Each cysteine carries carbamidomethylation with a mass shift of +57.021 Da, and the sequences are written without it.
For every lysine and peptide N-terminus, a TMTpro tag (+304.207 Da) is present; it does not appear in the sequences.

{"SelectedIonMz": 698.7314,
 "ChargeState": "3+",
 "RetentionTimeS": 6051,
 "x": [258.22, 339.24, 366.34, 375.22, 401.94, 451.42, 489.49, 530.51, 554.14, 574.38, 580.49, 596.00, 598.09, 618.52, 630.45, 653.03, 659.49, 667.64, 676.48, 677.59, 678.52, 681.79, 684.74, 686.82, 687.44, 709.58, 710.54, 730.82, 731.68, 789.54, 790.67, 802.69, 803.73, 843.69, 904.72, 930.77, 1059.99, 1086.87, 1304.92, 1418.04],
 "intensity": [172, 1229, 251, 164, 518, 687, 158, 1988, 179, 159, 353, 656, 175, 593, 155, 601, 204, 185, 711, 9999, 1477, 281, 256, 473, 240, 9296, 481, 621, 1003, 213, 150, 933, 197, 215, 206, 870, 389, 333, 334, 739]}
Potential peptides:
1) ALEIAQEMNIPEK (almost certain, 99%)
Monoisotopic mass: 2093.1688 Da; Error: +1.7 ppm; Share of listed intensity explained: 85%; Cleavages seen: 11 of 12; Taxon: Homo sapiens; Observed mass: 2093.172 Da
Explained peaks: y3++ at 339.24 | b5++ at 401.94 | y1 at 451.42 | b2 at 489.49 | b7++ at 530.51 | y2 at 580.49 | b8++ at 596.00 | b3 at 618.52 | b9++ at 653.03 | y3-H2O at 659.49 | y3 at 677.59 | y3 M+1 at 678.52 | b10++ at 709.58 | b4 at 731.68 | b5 at 802.69 | b5 M+1 at 803.73 | y5 at 904.72 | b6 at 930.77 | b9 at 1304.92 | b10 at 1418.04

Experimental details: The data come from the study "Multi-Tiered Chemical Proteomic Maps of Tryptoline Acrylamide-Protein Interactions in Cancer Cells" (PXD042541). The sample comes from Homo sapiens. Protease for the digest: trypsin. Fragmentation type: CID. Expect fragment mass errors of up to 0.5 m/z.